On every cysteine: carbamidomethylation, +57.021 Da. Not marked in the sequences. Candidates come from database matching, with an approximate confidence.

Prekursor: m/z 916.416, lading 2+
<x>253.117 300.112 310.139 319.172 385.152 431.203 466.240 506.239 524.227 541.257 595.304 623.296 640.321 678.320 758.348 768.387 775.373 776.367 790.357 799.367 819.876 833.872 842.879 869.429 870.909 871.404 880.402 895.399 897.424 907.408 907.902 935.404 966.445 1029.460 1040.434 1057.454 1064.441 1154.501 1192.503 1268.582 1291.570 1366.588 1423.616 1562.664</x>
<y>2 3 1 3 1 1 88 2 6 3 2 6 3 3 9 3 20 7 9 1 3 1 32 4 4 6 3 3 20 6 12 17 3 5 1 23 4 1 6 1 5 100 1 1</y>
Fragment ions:
- 253.117: y2 +SF
- 466.240: y4 +GR
- 678.320: y6 +PD
- 775.373: y7 +P
- 935.404: y8 +C
- 1064.441: y9 +E
- 1192.503: y10 +Q
- 1291.570: y11 +V
- 385.152: b3 +(pyro)-QLC
- 541.257: b4 +R
- 640.321: b5 +V
- 768.387: b6 +Q
- 897.424: b7 +E
- 1057.454: b8 +C
- 1154.501: b9 +P
- 1366.588: b11 +PD
- 1423.616: b12 +G
- 790.357: b13++ +R
- 833.872: b14++ +S
- 758.348: y7-NH3
- 524.227: b4-NH3
- 623.296: b5-NH3
- 880.402: b7-NH3
- 1040.434: b8-NH3
- 869.429: a7
- 1029.460: a8
- 907.408: p-H2O++
- 907.902: p-NH3++
- 310.139: int PPD
Candidate: (pyro)-QLCRVQECPPDGRSF
Assignment confidence: very high, 99%
Elemental formula: C76H118N24O25S2; Calculated monoisotopic mass: 1830.8141 Da; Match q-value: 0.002; Taxon: Mus musculus; Order not shown by the fragments: Q1-C3, P10-D11

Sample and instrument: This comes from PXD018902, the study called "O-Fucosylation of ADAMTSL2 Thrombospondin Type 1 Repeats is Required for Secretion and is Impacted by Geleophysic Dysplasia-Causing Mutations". Organism of origin: Mus musculus. Conditions of this sample: strain: HEK293T (expression host); material: purified recombinant ADAMTSL2-Myc-6xHis protein. Peptides were produced with chymotrypsin as the protease. Spectra were recorded on Q Exactive using HCD fragmentation.